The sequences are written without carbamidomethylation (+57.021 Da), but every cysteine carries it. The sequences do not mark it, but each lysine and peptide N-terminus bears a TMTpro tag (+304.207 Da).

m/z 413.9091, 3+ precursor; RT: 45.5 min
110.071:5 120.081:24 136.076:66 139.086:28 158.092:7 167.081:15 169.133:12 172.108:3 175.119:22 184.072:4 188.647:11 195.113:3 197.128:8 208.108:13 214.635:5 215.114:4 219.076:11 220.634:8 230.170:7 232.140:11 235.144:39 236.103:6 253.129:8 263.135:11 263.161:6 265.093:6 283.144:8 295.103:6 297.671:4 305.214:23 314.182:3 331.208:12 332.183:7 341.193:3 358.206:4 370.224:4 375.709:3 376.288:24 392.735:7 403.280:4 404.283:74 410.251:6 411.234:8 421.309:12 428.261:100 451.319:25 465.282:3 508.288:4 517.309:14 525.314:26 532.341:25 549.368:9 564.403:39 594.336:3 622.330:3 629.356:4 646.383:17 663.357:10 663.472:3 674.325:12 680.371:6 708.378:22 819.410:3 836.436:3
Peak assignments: 175.119 (y1) | 232.140 (y2) | 331.208 (y3) | 428.261 (y4) | 214.635 (y4^2) | 525.314 (y5) | 263.161 (y5^2) | 594.336 (y6) | 297.671 (y6^2) | 708.378 (y7) | 836.436 (y8) | 404.283 (b1) | 532.341 (b2) | 646.383 (b3) | 158.092 (y1-NH3) | 215.114 (y2-NH3) | 314.182 (y3-NH3) | 410.251 (y4-H2O) | 411.234 (y4-NH3) | 508.288 (y5-NH3) | 819.410 (y8-NH3) | 629.356 (b3-NH3) | 376.288 (a1) | 139.086 (int S(-18.01)P-CO) | 167.081 (int S(-18.01)P) | 169.133 (int PV-CO) | 184.072 (int NS(-18.01)) | 195.113 (int PP) | 197.128 (int PV) | 305.214 (intact tag)
Candidates, best first:
1) VQNS(-18.01)PPVGR [90%]
Modified residues: dehydration on S4
Formula: C48[13C]7H91N15[15N]2O15
Monoisotopic mass: 1238.7056 Da
Precursor mass error: -0.1 ppm
Intensity explained: 55%
Protein match: Transforming, acidic coiled-coil containing protein 2 (Tacc2, A0A0G2K598)
Position in protein: 2122-2130
Taxon: Rattus norvegicus
Observed mass: 1238.705 Da
Stretches of unproven order: none

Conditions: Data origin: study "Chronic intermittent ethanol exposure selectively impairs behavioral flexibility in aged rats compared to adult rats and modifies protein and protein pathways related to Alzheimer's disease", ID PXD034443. The sample was taken from Rattus norvegicus. Conditions of this sample: material: hippocampus; time: young adult (8 weeks old at start); extract: phosphopeptide enrichment; tmt mix: ethanol gavage and water gavage rats; fraction: 10. Enzyme: trypsin. The mass spectrometer was Q Exactive HF.